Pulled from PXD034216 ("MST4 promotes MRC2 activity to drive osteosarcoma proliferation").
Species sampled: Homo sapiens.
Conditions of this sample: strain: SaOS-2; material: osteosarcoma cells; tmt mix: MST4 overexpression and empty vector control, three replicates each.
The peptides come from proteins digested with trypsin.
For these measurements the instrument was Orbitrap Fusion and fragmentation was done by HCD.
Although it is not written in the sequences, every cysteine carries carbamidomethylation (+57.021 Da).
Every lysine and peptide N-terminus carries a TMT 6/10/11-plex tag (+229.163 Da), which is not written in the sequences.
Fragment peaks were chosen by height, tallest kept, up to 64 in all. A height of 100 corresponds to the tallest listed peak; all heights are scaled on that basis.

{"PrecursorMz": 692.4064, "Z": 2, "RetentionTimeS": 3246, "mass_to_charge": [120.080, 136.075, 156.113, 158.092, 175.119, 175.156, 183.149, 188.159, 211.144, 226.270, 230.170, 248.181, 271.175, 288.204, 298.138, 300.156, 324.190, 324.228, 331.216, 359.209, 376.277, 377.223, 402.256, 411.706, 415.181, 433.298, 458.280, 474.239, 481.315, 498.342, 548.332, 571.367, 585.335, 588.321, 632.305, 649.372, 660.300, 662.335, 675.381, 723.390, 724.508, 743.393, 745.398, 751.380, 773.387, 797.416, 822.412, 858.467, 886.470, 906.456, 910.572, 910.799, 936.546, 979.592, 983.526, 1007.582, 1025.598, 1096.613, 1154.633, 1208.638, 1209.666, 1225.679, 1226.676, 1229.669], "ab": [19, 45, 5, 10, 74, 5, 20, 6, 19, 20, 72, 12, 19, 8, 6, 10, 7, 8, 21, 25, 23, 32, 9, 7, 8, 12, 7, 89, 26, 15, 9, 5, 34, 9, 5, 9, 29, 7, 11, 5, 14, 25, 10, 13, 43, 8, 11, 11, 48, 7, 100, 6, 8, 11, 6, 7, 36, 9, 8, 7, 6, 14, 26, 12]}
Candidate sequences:
  EN[Deamidated]GELLPILR | 0.99
Elemental formula: C59[13C]4H107N14[15N]O19 | Error: +0.7 ppm | Intensity explained: 60% | Precursor neutral mass: 1382.798 Da | Order not shown by the fragments: G3-E4
Peak assignments:
| m/z | ion |
|---|---|
| 175.119 | y1 |
| 288.204 | y2 |
| 498.342 | y4 |
| 724.508 | y6 |
| 910.572 | y8 |
| 1025.598 | y9 |
| 359.209 | b1 |
| 474.239 | b2 |
| 660.300 | b4 |
| 773.387 | b5 |
| 886.470 | b6 |
| 983.526 | b7 |
| 1096.613 | b8 |
| 158.092 | y1-17 |
| 271.175 | y2-17 |
| 481.315 | y4-17 |
| 1007.582 | y9-18 |
| 331.216 | a1 |
| 632.305 | a4 |
| 183.149 | internal LP-28 |
| 211.144 | internal LP |
| 300.156 | internal GEL |
| 324.228 | internal LLP |
| 415.181 | internal N[Deamidated]GEL |
| 230.170 | cleaved tag |